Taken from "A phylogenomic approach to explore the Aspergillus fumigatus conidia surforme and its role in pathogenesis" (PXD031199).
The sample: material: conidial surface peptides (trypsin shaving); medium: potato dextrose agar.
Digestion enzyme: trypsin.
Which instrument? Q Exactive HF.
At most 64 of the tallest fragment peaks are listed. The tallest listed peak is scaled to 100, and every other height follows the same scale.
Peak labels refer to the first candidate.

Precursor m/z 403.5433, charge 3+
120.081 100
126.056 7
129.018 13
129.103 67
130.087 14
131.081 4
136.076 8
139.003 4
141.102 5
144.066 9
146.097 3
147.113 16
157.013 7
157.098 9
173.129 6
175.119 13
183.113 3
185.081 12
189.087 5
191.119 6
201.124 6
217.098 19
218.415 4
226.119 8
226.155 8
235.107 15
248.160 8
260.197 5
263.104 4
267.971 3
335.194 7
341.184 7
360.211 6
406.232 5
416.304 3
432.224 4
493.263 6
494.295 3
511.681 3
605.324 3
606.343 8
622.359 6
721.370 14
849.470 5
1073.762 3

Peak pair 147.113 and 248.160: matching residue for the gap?
A difference of 101.047 is observed; it matches threonine (T), residue mass 101.048.

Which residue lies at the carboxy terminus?
That is lysine (K).

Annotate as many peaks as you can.
y1 +K 147.113, y2 +T 248.160, y3 +S 335.194, y4 +A 406.232, y5 +S 493.263, y6 +L 606.343, y7 +D 721.370, y8 +K 849.470, b2 +FD 263.104, y1-H2O 129.103, y1-NH3 130.087, a2 235.107, int. LS-CO 173.129, int. LS-H2O 183.113, int. ST 189.087, int. LS 201.124, int. PK 226.155, int. DPK 341.184, imm(F) 120.081

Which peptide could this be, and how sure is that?
FDPKDLSASTK [0.99]

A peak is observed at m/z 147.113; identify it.
The ion observed at m/z 147.113 is y1. It represents the last residue (K), charge 1+.

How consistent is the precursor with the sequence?
The deviation from the calculated m/z of 403.5434 is -0.3 ppm.

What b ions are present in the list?
b2.

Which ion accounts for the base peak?
The ion imm(F) gives the peak at m/z 120.081; it corresponds to the immonium ion of phenylalanine.